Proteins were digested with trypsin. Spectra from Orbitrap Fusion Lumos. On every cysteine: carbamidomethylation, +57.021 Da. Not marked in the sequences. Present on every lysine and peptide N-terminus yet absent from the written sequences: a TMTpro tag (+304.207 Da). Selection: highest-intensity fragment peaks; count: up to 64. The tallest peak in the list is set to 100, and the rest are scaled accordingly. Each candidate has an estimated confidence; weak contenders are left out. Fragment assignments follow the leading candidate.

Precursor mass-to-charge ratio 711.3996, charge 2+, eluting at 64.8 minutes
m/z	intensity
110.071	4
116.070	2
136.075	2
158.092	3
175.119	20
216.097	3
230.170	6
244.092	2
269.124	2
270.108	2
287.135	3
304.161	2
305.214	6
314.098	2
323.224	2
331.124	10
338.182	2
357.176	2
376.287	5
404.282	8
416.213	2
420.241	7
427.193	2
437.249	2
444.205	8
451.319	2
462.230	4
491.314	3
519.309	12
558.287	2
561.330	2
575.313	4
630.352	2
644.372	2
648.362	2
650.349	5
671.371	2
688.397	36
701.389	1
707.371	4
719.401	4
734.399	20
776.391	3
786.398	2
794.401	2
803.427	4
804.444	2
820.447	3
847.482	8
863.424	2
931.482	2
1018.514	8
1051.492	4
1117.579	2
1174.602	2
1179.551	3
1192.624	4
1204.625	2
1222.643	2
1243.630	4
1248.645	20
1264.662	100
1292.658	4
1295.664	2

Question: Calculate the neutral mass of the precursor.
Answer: 1420.785 Da, calculated as (m/z − 1.00728) × 2.

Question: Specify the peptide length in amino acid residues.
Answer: 10 residues.

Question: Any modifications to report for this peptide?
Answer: No, nothing to report.

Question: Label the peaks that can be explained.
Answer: 175.119 is y1 | 304.161 is y2 | 462.230 is y4 | 575.313 is y5 | 688.397 is y6 | 803.427 is y7 | 931.482 is y8 | 1018.514 is y9 | 404.282 is b1 | 491.314 is b2 | 734.399 is b4 | 847.482 is b5 | 158.092 is y1-17 | 287.135 is y2-17 | 558.287 is y5-17 | 671.371 is y6-17 | 786.398 is y7-17 | 376.287 is a1 | 331.124 is int SQD | 357.176 is int QDL | 444.205 is int SQDL | 305.214 is tag ion

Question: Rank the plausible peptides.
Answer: VSQDLIGTER (99%)

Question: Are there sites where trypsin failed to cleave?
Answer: None present.

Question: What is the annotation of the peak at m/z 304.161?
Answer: mz=304.161; ion=y2; description=the last 2 residues (ER), charge 1+